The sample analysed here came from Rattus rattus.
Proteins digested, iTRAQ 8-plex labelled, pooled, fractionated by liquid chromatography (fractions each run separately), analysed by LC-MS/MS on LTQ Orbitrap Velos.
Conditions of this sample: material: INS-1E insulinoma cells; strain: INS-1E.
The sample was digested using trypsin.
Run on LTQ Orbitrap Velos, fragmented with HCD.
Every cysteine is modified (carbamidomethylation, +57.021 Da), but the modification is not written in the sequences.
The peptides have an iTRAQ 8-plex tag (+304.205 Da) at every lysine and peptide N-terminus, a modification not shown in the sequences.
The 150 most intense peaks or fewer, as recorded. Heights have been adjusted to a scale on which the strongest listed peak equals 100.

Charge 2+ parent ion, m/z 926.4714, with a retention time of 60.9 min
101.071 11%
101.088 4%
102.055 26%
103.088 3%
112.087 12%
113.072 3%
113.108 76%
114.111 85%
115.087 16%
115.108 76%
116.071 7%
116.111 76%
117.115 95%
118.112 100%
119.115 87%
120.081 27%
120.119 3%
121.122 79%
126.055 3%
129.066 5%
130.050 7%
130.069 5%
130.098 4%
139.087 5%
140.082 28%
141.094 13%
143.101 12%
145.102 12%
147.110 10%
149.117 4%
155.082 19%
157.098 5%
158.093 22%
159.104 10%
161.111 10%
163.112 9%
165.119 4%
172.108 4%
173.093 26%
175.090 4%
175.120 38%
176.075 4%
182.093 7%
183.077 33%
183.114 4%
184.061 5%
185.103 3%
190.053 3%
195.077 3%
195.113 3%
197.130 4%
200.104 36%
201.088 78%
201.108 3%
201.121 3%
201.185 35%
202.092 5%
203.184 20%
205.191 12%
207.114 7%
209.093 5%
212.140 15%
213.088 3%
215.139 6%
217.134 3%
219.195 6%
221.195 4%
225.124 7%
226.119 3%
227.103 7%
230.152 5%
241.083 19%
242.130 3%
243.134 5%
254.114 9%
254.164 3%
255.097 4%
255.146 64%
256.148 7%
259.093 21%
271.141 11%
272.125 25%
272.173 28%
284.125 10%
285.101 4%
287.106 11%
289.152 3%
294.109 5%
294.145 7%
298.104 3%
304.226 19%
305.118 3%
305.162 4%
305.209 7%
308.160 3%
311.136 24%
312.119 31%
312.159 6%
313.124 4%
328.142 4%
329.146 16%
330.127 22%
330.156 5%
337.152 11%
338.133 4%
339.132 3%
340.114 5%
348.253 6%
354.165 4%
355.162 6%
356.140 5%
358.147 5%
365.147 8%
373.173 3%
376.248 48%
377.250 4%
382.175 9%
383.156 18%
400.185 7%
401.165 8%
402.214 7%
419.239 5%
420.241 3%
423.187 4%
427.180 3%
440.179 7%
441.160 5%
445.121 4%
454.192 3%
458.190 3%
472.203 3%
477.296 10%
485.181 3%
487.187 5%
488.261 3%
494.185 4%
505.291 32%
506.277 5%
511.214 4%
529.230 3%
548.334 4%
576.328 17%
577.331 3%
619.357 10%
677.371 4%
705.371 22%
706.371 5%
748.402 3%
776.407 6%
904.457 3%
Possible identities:
#1 AEAEAQAEELSFPR [0.99]
Formula: C73[13C]7H126N21[15N]O28 | Error: -1.9 ppm | Matched intensity: 59% | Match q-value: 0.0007 | Protein match: Pyruvate carboxylase, mitochondrial (Pc, P52873) | Position in protein: 929-942 | Precursor neutral mass: 1850.928 Da | Stretches of unproven order: A7-E8
Fragment assignments: 175.120: y1 | 272.173: y2 | 419.239: y3 | 506.277: y4 | 619.357: y5 | 748.402: y6 | 376.248: b1 | 505.291: b2 | 576.328: b3 | 705.371: b4 | 776.407: b5 | 904.457: b6 | 158.093: y1-NH3 | 254.164: y2-H2O | 255.146: y2-NH3 | 402.214: y3-NH3 | 488.261: y4-H2O | 348.253: a1 | 477.296: a2 | 548.334: a3 | 677.371: a4 | 254.114: internal AEA-H2O | 271.141: internal AQA | 272.125: internal AEA | 311.136: internal EAQ-H2O | 312.119: internal EAE-H2O | 329.146: internal EAQ | 330.127: internal EAE | 400.185: internal AEAQ | 401.165: internal EAEA | 458.190: internal QAEE | 101.071: imm. Q | 102.055: imm. E | 112.087: imm. R-NH3 | 305.209: intact tag | 113.108: tag reporter | 114.111: tag reporter | 115.108: tag reporter | 116.111: tag reporter | 117.115: tag reporter | 118.112: tag reporter | 119.115: tag reporter | 120.119: tag reporter | 121.122: tag reporter | 256.148: y2-NH3 iso1 | 313.124: internal EAE-H2O iso1 | 377.250: b1 iso1 | 420.241: y3 iso1 | 577.331: b3 iso1 | 706.371: b4 iso1